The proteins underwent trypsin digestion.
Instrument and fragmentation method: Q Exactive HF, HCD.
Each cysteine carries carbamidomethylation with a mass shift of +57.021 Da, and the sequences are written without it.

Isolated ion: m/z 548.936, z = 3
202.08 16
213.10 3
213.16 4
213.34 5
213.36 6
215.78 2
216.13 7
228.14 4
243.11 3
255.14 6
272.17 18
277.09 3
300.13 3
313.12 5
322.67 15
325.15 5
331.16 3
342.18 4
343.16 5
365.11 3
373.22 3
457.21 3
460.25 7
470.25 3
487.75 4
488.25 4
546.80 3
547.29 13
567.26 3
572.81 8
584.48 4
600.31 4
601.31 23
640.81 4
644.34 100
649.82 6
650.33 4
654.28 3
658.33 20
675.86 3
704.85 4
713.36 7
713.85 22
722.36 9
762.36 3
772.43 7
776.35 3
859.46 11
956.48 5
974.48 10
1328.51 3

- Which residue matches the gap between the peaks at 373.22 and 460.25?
  Observed difference: 87.03. Matching residue: serine (S). Residue mass: 87.03.

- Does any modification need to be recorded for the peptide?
  Yes. On the peptide: acetylation on K6.

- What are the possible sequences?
  * SNQNGK(ac)DSKPSSTPR [0.99]

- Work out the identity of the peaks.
  272.17: y2, 373.22: y3, 460.25: y4, 547.29: y5, 644.34: y6, 322.67: y6^2+, 772.43: y7, 859.46: y8, 974.48: y9, 487.75: y9^2+, 572.81: y10^2+, 601.31: y11^2+, 658.33: y12^2+, 722.36: y13^2+, 202.08: b2, 255.14: y2-NH3, 956.48: y9-H2O, 649.82: y12-NH3^2+, 713.36: y13-H2O^2+, 713.85: y13-NH3^2+, 313.12: b3-NH3, 654.28: b6-NH3, 216.13: int. SK, 228.14: int. GK(ac), 243.11: int. NQ, 300.13: int. QNG, 342.18: int. NGK(ac), 343.16: int. GK(ac)D, 457.21: int. NGK(ac)D, 488.25: y9^2+ M+1

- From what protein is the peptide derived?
  Nucleophosmin (NPM1, P06748), residues 207 to 221.

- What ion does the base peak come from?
  Ion y6 is the peak at m/z 644.34: the last 6 residues (PSSTPR), charge 1+.

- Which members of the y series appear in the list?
  y2, y3, y4, y5, y6, y7, y8, y9, y10, y11, y12 and y13.